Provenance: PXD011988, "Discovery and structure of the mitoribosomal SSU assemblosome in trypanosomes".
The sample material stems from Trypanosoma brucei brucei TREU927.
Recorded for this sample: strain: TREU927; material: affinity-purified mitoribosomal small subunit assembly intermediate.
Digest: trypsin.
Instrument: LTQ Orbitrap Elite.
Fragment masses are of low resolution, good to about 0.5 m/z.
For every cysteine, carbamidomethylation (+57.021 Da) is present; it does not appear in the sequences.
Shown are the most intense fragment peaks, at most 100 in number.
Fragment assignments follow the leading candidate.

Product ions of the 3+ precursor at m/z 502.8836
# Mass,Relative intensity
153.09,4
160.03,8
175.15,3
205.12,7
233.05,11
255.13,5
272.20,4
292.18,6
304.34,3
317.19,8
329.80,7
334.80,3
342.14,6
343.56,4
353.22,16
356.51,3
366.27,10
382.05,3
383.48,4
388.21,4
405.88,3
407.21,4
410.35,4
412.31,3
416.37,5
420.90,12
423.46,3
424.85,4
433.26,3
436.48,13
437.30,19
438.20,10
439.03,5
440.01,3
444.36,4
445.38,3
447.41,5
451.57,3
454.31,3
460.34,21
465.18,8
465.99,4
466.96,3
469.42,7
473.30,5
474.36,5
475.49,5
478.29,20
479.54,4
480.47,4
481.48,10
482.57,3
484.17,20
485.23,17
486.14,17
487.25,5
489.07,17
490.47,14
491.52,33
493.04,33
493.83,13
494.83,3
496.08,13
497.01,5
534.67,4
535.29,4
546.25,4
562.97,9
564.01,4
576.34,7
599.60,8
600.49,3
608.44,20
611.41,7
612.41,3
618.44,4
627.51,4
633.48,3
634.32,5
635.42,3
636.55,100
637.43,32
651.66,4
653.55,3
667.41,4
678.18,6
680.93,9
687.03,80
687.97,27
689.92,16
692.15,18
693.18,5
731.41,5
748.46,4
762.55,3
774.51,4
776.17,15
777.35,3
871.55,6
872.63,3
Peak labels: 608.44 is y11^2, 478.29 is y9^2, 437.30 is b8^2, 486.14 is y5-NH3, 689.92 is y12^2, 776.17 is b7, 366.27 is y7^2, 680.93 is y12-H2O^2, 292.18 is b3, 487.25 is y5-NH3+i, 731.41 is y7, 634.32 is y6, 416.37 is y4, 272.20 is y2, 175.15 is y1, 777.35 is b7+i
Interpretation: GAYFLDAPMSGSPR + a calcium ion in place of two protons (+37.947 Da) (site open) (high)
Organism: Trypanosoma brucei